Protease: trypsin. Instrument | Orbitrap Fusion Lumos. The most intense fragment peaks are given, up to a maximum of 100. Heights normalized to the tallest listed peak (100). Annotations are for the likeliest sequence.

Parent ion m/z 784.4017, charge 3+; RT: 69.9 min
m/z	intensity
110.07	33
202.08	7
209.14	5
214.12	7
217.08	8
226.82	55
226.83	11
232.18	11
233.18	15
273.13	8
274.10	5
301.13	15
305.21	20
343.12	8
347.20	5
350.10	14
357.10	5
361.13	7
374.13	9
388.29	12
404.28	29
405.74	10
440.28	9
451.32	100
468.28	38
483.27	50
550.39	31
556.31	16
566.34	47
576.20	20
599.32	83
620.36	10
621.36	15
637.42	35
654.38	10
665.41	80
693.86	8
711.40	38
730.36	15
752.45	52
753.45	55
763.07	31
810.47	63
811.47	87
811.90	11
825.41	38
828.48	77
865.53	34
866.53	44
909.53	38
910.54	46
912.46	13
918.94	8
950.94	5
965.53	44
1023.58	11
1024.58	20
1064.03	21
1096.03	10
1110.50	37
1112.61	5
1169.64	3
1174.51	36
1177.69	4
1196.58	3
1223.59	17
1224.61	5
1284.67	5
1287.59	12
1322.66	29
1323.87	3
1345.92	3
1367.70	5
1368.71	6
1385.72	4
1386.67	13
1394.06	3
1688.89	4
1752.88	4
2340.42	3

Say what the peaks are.
451.32 y1 | 566.34 y2 | 665.41 y3 | 828.48 y4 | 965.53 y5 | 483.27 y5^2 | 1177.69 y7 | 1752.88 y12 | 468.28 b1 | 599.32 b2 | 825.41 b4 | 1174.51 b7 | 1287.59 b8 | 950.94 b13^2 | 810.47 y4-H2O | 405.74 y4-H2O^2 | 1110.50 b7-CH4SO | 1223.59 b8-CH4SO | 1322.66 b9-CH4SO | 440.28 a1 | 763.07 parent-CH4SO^3 | 217.08 int(ES) | 273.13 int(HY-CO) | 301.13 int(HY) | 350.10 int(SM(+15.99)D) | 576.20 int(PESM(+15.99)D) | 110.07 imm(H) | 305.21 tag ion

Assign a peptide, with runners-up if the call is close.
(+304.21)-YMPESM(+15.99)DIVHYVDK(+304.21) (0.99)